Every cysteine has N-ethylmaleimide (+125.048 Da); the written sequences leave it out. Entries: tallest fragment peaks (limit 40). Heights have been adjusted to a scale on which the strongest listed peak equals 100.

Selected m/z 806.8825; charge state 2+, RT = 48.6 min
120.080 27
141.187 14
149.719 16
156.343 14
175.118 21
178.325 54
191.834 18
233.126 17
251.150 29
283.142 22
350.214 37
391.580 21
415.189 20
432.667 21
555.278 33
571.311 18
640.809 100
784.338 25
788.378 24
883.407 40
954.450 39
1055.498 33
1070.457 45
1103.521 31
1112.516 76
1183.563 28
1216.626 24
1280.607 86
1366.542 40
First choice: AFNPAGTAVNDWGHR (prob. 99%)
Elemental formula: C71H101N23O21 | Backbone bonds with an ion: 9 of 14 | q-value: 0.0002 | Observed mass: 1611.750 Da | Residues whose order the peaks leave open: A1-N3, N10-D11, W12-H14
Ions assigned:
120.080 → imm F
175.118 → y1
555.278 → y4
640.809 → y12²⁺
784.338 → y6
883.407 → y7
954.450 → y8
1055.498 → y9
1112.516 → y10
1183.563 → y11
1280.607 → y12

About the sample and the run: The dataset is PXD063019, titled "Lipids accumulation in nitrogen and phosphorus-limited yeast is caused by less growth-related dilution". The study covers Yarrowia lipolytica and Rhodotorula toruloides. Enzymatic digestion was performed using trypsin. The data were collected using HCD fragmentation.